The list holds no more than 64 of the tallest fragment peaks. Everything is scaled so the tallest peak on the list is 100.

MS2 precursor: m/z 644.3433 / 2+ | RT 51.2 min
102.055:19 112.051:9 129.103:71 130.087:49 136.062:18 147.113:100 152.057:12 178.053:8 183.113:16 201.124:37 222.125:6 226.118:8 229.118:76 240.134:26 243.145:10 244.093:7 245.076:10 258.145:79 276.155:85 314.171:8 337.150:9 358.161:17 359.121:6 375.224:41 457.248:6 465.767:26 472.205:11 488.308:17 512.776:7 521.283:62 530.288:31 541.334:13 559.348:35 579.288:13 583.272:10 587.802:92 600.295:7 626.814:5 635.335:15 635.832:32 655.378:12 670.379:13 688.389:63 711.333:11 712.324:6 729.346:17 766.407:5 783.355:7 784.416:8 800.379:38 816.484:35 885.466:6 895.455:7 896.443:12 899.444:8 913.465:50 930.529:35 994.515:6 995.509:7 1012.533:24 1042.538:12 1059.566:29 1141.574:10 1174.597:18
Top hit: LDENKEALVEK
Match confidence: very high
Calculated monoisotopic mass: 1286.6718 Da | Share of listed intensity explained: 89% | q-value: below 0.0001 | Source protein: 6-phosphogluconate dehydrogenase, decarboxylating (gnd, Q931R3) | Organism: Staphylococcus aureus | Measured neutral mass: 1286.672 Da
Annotation:
102.055 19 imm. E
112.051 9 ?
129.103 71 y1-H2O+
130.087 49 y1-NH3+
136.062 18 ?
147.113 100 y1+
152.057 12 ?
178.053 8 ?
183.113 16 ?
201.124 37 a2+
222.125 6 ?
226.118 8 ?
229.118 76 b2+
240.134 26 ?
243.145 10 internal NK
244.093 7 internal EN
245.076 10 internal DE
258.145 79 y2-H2O+
276.155 85 y2+
314.171 8 internal EAL
337.150 9 ?
358.161 17 b3+
359.121 6 internal DEN
375.224 41 y3+
457.248 6 ?
465.767 26 y8++
472.205 11 b4+
488.308 17 y4+
512.776 7 ?
521.283 62 y9-H2O++
530.288 31 y9++
541.334 13 y5-H2O+
559.348 35 y5+
579.288 13 y10-NH3++
583.272 10 b5-NH3+
587.802 92 y10++
600.295 7 b5+
626.814 5 ?
635.335 15 p-H2O++
635.832 32 p-NH3++
655.378 12 ?
670.379 13 y6-H2O+
688.389 63 y6+
711.333 11 b6-H2O+
712.324 6 ?
729.346 17 b6+
766.407 5 ?
783.355 7 b7-NH3+
784.416 8 ?
800.379 38 b7+
816.484 35 y7+
885.466 6 a8+
895.455 7 b8-H2O+
896.443 12 b8-NH3+
899.444 8 ?
913.465 50 b8+
930.529 35 y8+
994.515 6 b9-H2O+
995.509 7 b9-NH3+
1012.533 24 b9+
1042.538 12 y9-NH3+
1059.566 29 y9+
1141.574 10 b10+
1174.597 18 y10+

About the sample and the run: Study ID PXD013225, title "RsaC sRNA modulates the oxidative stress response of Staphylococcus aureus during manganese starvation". Sample: Staphylococcus aureus. The study examines how the atypical small RNA RsaC of Staphylococcus aureus controls the oxidative stress response, manganese import and nutritional immunity. Label-free proteomics compared cytoplasmic proteins of tested strains grown for 6 h in BHI or in manganese-depleted (chelex-treated) BHI with or without added MnCl2. Sample details: material: cytoplasmic proteins; method: label-free nanoLC-MS/MS. Digestion: trypsin.